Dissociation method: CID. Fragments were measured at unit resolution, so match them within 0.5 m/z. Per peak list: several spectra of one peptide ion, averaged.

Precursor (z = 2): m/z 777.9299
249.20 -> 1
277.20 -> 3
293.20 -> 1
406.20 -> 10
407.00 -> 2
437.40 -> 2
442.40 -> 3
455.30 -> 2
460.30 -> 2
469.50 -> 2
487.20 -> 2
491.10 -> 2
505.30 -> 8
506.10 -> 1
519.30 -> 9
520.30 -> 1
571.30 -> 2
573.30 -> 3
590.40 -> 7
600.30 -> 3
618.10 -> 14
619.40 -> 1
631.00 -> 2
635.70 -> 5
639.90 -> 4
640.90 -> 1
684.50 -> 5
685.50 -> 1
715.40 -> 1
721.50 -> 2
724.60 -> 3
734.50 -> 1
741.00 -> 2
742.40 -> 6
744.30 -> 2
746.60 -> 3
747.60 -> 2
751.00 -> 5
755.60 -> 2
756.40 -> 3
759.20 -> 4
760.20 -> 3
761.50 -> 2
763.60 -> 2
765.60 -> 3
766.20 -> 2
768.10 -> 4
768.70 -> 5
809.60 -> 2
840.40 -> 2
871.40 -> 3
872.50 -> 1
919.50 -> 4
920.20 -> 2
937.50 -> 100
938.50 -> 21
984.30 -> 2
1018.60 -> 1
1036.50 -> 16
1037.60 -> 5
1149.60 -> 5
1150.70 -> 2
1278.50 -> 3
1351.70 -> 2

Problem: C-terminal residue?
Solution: That is lysine (K).

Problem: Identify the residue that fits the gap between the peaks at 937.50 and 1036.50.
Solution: Here the gap is 99.00, a match for valine (V) with its residue mass of 99.07.

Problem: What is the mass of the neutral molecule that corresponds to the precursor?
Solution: That works out to 1553.845 Da: (m/z − 1.00728) × 2.

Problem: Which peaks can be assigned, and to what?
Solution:
| m/z | ion |
|---|---|
| 277.20 | b2 |
| 406.20 | b3 |
| 519.30 | b4 |
| 520.30 | b4 iso1 |
| 571.30 | y5 |
| 590.40 | a5 |
| 600.30 | b5-H2O |
| 639.90 | y12²⁺ |
| 684.50 | y6 |
| 685.50 | y6 iso1 |
| 840.40 | y8 |
| 871.40 | b8 |
| 872.50 | b8 iso1 |
| 919.50 | y9-H2O |
| 937.50 | y9 |
| 938.50 | y9 iso1 |
| 1036.50 | y10 |
| 1037.60 | y10 iso1 |
| 1149.60 | y11 |
| 1150.70 | y11 iso1 |
| 1351.70 | b12 |

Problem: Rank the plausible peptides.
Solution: LYEIVPGVLTEHGK, 99%

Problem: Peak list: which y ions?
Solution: y5, y6, y8, y9, y10, y11 and y12.

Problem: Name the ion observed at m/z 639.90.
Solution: The ion observed at m/z 639.90 is y12²⁺. It represents the last 12 residues (EIVPGVLTEHGK), charge 2+.

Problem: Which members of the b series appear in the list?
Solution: b2, b3, b4, b8 and b12.

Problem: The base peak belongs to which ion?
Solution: m/z 937.50 represents y9, namely the last 9 residues (PGVLTEHGK), charge 1+.